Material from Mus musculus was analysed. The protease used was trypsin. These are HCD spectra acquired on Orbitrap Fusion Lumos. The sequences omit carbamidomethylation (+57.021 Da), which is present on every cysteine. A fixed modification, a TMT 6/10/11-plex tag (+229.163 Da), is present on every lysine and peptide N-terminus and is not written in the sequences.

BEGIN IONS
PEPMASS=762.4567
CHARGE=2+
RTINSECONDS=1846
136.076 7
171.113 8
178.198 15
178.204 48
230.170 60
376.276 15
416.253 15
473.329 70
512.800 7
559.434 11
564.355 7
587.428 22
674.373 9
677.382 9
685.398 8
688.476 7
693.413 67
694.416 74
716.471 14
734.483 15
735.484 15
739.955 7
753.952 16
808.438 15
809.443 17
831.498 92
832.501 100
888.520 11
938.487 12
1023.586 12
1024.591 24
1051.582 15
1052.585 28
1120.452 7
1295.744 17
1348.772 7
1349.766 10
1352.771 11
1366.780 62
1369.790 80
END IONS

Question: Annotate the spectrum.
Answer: y1 = 376.276, y2 = 473.329, y4 = 693.413, y5 = 808.438, b1 = 587.428, b2 = 716.471, b3 = 831.498, b4 = 888.520, b5 = 1051.582, a1 = 559.434, a2 = 688.476, a5 = 1023.586, Y immonium = 136.076, whole tag = 230.170

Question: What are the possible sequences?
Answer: KEN[Deamidated]GYPK [near certain, 99%]

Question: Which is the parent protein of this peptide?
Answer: Hemopexin (Hpx, Q91X72), residues 123 to 129; number of other genes with the same peptide: 1.

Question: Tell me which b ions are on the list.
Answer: b1, b2, b3, b4 and b5.

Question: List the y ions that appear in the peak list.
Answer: y1, y2, y4 and y5.